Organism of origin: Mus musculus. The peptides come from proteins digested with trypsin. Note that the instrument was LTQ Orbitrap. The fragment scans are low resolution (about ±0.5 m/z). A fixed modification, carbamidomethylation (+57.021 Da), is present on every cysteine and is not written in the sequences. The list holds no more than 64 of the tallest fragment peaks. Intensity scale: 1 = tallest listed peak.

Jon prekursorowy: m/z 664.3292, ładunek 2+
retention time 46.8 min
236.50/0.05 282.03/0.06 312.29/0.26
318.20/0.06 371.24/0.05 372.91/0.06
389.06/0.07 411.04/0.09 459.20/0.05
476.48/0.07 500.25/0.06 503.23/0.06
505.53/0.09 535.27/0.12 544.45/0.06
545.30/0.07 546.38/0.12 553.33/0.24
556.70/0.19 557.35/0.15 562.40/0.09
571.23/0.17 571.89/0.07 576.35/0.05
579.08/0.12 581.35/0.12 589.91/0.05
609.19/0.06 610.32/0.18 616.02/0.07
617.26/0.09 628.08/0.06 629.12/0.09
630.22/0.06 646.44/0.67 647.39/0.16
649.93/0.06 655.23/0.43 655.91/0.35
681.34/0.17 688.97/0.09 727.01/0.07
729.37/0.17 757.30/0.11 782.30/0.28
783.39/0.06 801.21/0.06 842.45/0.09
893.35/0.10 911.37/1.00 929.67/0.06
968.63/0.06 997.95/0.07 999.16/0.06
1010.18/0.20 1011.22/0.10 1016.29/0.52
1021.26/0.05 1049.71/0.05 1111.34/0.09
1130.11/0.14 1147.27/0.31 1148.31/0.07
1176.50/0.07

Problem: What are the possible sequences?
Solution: ADMVETQQLMR(+6.02)
P(correct): 0.99

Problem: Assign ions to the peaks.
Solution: 911.37 = y7 | 1016.29 = b9 | 655.23 = p-H2O(2+) | 1147.27 = b10 | 782.30 = y6 | 312.29 = y2 | 553.33 = y4 | 571.23 = y9(2+) | 681.34 = y5 | 535.27 = y4-H2O | 546.38 = b5 | 757.30 = b7-H2O | 893.35 = y7-H2O | 629.12 = b6-H2O or y10(2+) | 562.40 = y9-H2O(2+) | 1148.31 = b10+i | 389.06 = a4 | 783.39 = y6+i | 318.20 = b3

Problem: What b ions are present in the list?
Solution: b3, b5, b9 and b10.

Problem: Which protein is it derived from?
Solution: EH domain-containing protein 2 (Ehd2, Q8BH64), residues 221 to 231.

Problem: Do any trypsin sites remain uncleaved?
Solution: Zero missed sites.